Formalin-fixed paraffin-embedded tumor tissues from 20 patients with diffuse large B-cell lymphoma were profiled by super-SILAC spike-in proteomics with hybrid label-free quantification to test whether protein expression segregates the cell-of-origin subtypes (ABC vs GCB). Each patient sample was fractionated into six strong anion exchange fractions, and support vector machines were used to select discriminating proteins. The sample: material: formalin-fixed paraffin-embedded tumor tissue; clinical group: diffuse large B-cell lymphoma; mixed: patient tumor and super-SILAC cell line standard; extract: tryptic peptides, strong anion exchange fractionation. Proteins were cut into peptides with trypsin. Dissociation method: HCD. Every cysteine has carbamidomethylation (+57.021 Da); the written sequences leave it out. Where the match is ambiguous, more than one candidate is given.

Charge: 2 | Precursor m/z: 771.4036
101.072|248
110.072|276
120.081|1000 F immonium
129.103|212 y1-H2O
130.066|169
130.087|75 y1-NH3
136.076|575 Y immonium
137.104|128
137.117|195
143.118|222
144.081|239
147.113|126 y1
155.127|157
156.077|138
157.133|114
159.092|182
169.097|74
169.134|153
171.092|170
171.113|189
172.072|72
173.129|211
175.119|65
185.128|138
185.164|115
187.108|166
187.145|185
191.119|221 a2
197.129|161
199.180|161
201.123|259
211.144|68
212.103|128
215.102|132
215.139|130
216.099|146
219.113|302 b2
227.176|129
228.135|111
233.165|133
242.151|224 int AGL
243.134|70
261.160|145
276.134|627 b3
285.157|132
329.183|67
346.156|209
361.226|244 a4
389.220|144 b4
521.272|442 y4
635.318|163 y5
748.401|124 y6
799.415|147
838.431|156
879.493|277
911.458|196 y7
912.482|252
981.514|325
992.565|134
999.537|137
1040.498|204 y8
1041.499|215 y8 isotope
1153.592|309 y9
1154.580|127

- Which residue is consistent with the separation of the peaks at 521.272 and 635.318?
  The spacing of 114.046 matches asparagine (N), whose residue mass is 114.043.

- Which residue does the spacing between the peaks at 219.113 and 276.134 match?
  Gap: 57.021 | Match: glycine (G) | Residue mass: 57.021

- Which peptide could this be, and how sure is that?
  FAGLLEYLNPNYK
Confidence: 0.99

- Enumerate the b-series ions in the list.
  b2, b3 and b4.

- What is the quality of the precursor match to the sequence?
  Since the calculated m/z is 771.4036, the error works out to 0.0 ppm.

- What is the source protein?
  Sterile alpha motif domain-containing protein 9-like (SAMD9L, Q8IVG5), residues 1340 to 1352.

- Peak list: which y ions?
  y1, y4, y5, y6, y7, y8 and y9.